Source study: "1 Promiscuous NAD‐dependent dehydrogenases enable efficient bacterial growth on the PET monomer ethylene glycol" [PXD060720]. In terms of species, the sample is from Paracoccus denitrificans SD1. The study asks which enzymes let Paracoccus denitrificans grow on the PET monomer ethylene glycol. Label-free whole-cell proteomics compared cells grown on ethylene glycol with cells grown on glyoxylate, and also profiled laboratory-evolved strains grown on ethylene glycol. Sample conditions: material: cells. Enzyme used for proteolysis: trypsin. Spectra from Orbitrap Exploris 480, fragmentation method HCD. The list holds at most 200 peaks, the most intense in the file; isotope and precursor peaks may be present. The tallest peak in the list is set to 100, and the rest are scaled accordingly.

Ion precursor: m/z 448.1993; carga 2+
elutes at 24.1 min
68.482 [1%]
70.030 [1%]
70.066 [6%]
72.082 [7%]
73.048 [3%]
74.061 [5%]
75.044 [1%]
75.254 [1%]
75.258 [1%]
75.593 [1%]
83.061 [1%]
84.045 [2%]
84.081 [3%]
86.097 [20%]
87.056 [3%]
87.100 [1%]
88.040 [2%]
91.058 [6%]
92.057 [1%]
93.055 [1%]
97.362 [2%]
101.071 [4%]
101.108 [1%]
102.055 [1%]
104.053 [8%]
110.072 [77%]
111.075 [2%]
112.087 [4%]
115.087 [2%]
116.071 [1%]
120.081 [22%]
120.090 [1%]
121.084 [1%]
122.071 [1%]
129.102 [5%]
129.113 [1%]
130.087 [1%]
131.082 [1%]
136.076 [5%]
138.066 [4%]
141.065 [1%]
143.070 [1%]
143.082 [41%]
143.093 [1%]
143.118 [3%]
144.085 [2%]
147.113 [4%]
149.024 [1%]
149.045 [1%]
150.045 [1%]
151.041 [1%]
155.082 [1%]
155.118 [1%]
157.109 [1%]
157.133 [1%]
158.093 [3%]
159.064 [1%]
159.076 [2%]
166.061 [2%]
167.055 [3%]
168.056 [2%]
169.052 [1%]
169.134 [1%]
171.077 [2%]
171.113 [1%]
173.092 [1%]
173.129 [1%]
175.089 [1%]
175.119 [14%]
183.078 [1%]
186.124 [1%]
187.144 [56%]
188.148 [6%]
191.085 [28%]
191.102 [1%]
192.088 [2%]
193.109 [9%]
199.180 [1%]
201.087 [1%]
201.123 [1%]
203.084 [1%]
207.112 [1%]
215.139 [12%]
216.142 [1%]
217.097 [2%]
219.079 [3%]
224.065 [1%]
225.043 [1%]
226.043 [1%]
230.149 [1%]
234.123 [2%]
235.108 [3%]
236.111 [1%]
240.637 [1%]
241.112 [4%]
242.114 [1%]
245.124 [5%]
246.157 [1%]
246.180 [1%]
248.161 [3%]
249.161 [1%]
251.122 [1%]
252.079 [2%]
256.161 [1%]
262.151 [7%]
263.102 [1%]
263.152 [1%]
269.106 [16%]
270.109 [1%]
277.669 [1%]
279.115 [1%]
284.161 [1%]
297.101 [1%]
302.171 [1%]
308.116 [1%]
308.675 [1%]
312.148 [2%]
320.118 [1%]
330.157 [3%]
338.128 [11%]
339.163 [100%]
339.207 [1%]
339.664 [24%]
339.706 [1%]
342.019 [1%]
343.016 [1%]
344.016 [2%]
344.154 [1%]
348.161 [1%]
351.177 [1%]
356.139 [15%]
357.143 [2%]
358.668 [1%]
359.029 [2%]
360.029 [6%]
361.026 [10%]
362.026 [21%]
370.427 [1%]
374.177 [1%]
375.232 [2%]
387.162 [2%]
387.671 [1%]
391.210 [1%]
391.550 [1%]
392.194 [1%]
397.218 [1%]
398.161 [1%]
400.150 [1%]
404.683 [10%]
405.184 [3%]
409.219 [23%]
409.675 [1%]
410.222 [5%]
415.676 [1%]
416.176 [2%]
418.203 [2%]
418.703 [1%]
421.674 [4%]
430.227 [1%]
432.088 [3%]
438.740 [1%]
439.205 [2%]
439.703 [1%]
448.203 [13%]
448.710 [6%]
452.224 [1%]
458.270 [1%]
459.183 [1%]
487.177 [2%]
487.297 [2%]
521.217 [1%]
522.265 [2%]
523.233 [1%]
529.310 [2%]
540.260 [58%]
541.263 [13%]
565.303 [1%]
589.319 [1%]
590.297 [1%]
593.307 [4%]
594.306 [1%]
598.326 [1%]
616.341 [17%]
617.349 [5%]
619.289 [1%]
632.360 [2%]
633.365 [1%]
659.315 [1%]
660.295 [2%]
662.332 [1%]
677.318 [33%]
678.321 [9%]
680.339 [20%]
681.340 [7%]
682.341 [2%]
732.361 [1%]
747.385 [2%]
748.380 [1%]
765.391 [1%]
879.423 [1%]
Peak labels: immonium M at 104.05, immonium H at 110.07, immonium H isotope at 111.08, immonium R-NH3 at 112.09, immonium F at 120.08, immonium F isotope at 121.08, immonium R at 129.11, y1-H2O at 157.11, y1-NH3 at 158.09, y1 at 175.12, a2 at 191.09, a2 isotope at 192.09, int. FS-CO at 207.11, int. FS-H2O at 217.10, b2 at 219.08, int. FS at 235.11, int. FS isotope at 236.11, int. MH-CO at 241.11, int. MH-CO isotope at 242.11, y2-NH3 at 245.12, int. MF-CO at 251.12, y2 at 262.15, y2 isotope at 263.15, int. MH at 269.11, int. MH isotope at 270.11, int. MF at 279.12, y5-H2O^2+ at 330.16, b3-H2O at 338.13, y5^2+ at 339.16, y5^2+ isotope at 339.66, b3 at 356.14, b3 isotope at 357.14, y3-H2O at 391.21, y3-NH3 at 392.19, int. MHM at 400.15, y6^2+ at 404.68, y6^2+ isotope at 405.18, y3 at 409.22, y3 isotope at 410.22, int. HMF at 416.18, a4 at 459.18, b4 at 487.18, y4-NH3 at 523.23, y4 at 540.26, y4 isotope at 541.26, y5-H2O at 659.32, y5-NH3 at 660.30, y5 at 677.32, y5 isotope at 678.32
Peptide call: SMHMFSR
Posterior probability: 0.99
Mods: none
Formula: C37H58N12O10S2
Precursor mass error: +0.0 ppm
From protein: Pyruvate dehydrogenase E1 component subunit alpha (pdhA, A1B8W4)
Position in protein: 110-116
Measured neutral mass: 894.384 Da
Cleavage: one end was not made by the enzyme
Order taken from the database: none